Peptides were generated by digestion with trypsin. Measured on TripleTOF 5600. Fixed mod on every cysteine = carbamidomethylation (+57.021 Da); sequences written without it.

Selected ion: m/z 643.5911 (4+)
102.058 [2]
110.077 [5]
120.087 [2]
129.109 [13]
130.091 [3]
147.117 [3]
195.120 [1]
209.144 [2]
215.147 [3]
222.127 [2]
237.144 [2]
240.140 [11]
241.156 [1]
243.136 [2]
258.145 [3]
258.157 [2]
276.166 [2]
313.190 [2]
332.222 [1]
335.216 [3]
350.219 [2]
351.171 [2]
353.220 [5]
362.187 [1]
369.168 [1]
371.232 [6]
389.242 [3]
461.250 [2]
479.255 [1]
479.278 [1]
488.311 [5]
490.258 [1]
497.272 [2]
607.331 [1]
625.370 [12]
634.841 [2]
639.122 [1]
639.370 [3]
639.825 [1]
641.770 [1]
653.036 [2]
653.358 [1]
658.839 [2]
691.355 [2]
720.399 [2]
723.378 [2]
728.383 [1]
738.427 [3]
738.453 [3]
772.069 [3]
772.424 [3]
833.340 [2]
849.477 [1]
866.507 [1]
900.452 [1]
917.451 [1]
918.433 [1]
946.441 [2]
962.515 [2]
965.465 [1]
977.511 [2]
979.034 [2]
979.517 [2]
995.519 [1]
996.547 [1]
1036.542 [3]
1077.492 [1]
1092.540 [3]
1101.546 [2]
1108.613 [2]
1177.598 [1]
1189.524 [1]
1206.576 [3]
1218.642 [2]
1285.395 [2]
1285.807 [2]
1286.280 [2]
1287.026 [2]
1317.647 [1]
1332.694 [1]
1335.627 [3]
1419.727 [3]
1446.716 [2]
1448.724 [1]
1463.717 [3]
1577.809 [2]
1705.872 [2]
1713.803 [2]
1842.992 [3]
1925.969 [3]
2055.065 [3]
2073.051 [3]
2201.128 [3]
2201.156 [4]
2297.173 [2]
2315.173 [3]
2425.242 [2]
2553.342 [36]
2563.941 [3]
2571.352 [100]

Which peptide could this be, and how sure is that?
EKIEDNGNFRLFLEQIHVLEK - 99%

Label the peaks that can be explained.
2571.352 -> p | 625.370 -> y5 | 371.232 -> b3 | 488.311 -> y4 | 353.220 -> b3-H2O | 2201.128 -> y18 | 389.242 -> y3 | 1842.992 -> y15 | 738.453 -> y6 | 2055.065 -> y17-NH3 | 772.069 -> y19^3 | 258.145 -> b2 | 1463.717 -> b12 | 1036.542 -> y17^2 | 1092.540 -> y18-NH3^2 | 2425.242 -> b20 | 350.219 -> internal-IHV | 1705.872 -> b14 | 979.034 -> y16^2 | 2297.173 -> y19-NH3 | 653.036 -> y16^3 | 658.839 -> b11^2 | 1446.716 -> b12-NH3 | 313.190 -> y5^2 | 849.477 -> y7-NH3 | 195.120 -> y3^2 | 728.383 -> b18^3 | 866.507 -> y7 | 917.451 -> b15^2